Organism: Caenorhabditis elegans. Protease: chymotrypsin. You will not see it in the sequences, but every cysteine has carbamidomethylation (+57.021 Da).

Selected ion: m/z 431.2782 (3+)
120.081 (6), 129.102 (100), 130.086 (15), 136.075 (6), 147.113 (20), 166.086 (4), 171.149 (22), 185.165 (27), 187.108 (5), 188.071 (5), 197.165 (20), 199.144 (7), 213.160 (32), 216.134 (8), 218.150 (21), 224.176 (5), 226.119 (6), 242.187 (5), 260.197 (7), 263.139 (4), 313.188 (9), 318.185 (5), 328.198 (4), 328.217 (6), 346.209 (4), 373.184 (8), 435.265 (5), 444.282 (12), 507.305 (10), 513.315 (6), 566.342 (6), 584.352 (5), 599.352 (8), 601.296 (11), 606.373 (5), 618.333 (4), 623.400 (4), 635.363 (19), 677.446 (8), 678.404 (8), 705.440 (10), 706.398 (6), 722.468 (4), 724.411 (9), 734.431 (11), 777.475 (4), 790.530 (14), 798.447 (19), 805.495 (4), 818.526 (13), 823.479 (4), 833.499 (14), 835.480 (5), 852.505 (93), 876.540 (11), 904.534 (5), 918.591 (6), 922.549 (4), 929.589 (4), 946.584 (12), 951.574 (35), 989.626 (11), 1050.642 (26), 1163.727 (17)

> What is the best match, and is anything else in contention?
KLVVPRGPVQAK (very high, 99%)

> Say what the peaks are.
129.102: y1-18; 130.086: y1-17; 147.113: y1; 218.150: y2; 224.176: b2-18; 242.187: b2; 328.198: y3-18; 346.209: y3; 507.305: int(PRGPV); 599.352: y6; 635.363: int(PRGPVQ); 835.480: y8-17; 852.505: y8; 929.589: b9-17; 951.574: y9; 1050.642: y10; 1163.727: y11

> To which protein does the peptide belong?
2-oxoisovalerate dehydrogenase subunit beta, mitochondrial (bckd-1b, Q93619), residues 185 to 196.